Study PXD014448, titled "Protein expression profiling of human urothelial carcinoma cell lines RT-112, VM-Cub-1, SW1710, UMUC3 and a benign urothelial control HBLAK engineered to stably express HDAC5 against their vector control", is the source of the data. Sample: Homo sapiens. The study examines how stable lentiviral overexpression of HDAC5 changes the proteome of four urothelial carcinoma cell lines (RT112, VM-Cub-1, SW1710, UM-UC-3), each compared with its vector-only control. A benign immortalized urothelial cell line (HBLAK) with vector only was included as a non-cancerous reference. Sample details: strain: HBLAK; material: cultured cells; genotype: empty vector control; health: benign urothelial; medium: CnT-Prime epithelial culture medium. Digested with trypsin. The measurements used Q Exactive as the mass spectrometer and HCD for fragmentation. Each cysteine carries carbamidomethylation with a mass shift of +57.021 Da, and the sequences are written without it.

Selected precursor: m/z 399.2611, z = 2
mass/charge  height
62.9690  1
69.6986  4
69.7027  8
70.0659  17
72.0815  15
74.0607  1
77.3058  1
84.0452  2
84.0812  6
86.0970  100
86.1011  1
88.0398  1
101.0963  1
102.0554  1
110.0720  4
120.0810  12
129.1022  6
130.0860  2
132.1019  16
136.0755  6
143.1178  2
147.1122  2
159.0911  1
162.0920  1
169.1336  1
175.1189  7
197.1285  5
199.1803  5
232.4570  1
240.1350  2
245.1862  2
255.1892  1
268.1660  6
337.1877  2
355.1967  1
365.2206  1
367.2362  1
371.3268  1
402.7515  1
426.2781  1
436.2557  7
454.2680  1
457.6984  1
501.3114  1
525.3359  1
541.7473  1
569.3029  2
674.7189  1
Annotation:
132.1019,y1 +I
245.1862,y2 +L
197.1285,b2 +VP
367.2362,b4 +VA
454.2680,b5 +S
436.2557,b5-H2O
169.1336,a2
268.1660,int. PVA
355.1967,int. PVAS
70.0659,immonium P
72.0815,immonium V
86.0970,immonium L/I
First choice: VPVASVLI (0.90)
Mods: none; Elemental formula: C38H68N8O10; Calculated mass: 796.5058 Da; Mass error: +2.3 ppm; Intensity explained: 65%; Bonds covered: 5 of 7; Precursor neutral mass: 796.508 Da